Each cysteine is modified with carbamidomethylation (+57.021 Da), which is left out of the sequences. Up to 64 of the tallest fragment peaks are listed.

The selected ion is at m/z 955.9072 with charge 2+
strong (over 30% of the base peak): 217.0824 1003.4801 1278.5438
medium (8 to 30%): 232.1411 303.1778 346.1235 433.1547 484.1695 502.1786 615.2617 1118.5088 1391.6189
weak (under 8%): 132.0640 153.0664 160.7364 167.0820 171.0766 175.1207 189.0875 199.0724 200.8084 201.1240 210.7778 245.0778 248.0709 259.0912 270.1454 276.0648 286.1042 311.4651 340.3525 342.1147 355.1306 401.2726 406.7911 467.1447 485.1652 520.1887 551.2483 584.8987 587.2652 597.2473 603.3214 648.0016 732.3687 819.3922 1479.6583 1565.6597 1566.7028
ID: SEESSICDPSSENSVAGR (firm, 99%)
PTMs: only the fixed ones; Molecular formula: C73H119N23O35S; Calculated mass: 1909.7960 Da; Error: +2.0 ppm; Bond coverage: 13 of 17; Observed mass: 1909.800 Da
What each peak is:
  1003.4801 y10
  1278.5438 y12
  217.0824 b2
  1118.5088 y11
  346.1235 b3
  303.1778 y3
  1391.6189 y13
  502.1786 b5-18
  232.1411 y2
  615.2617 b6-18
  433.1547 b4
  189.0875 a2
  603.3214 y6
  1565.6597 y15
  819.3922 y8
  520.1887 b5
  276.0648 int. CD
  259.0912 int. EE
  732.3687 y7
  201.1240 int. SI
  248.0709 int. CD-28
  551.2483 y11-17^2+
  175.1207 y1
  199.0724 b2-18

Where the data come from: The sample derives from Homo sapiens. Experimental condition: strain: HEK293T; material: cells; method: Q Exactive, data-dependent MS/MS. Enzyme: trypsin. Fragmented by HCD.